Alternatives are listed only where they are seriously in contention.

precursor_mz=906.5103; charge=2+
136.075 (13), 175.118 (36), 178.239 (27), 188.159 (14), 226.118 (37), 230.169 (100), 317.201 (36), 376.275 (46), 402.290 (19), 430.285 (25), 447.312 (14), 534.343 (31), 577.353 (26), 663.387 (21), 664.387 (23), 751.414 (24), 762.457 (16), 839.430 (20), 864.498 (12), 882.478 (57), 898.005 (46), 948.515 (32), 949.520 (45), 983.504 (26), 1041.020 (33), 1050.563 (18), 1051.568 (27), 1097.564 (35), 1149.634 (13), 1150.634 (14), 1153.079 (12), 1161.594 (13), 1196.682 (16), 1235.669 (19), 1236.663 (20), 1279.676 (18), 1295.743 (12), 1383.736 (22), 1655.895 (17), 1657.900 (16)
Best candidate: (tmt)-SLFSSIGEVESAK(tmt) (confidence 99%)
Modified residues: a TMT 6/10/11-plex tag on the N-terminus and a TMT 6/10/11-plex tag on K13
Precursor error: -1.2 ppm
Share of listed intensity explained: 53%
Bond coverage: 11 of 12
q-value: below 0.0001
Protein: ELAV-like protein (ELAVL1, A0ABI8AG74)
Organism: Felis catus
Observed mass: 1811.006 Da
Assigned peaks: 230.169 is whole tag, 317.201 is b1, 376.275 is y1, 402.290 is a2, 430.285 is b2, 447.312 is y2, 534.343 is y3, 577.353 is b3, 663.387 is y4, 664.387 is b4, 751.414 is b5, 762.457 is y5, 864.498 is b6, 898.005 is parent-17(2+), 948.515 is y7, 1050.563 is b8, 1149.634 is b9, 1150.634 is b9 isotope, 1235.669 is y10, 1236.663 is y10 isotope

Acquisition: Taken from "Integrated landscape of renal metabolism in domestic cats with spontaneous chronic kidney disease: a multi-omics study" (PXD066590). This one is from Felis catus. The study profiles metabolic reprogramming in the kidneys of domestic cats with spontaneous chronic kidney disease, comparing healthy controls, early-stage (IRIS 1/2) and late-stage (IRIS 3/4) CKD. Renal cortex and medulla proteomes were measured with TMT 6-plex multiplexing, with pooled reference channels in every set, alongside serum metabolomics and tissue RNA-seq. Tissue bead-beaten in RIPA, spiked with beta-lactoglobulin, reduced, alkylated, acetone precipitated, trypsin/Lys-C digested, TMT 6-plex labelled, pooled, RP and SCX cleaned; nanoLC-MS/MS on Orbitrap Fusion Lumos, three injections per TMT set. Sample conditions: material: kidney cortex. The digesting enzyme was trypsin. The measurements were made on Orbitrap Fusion Lumos.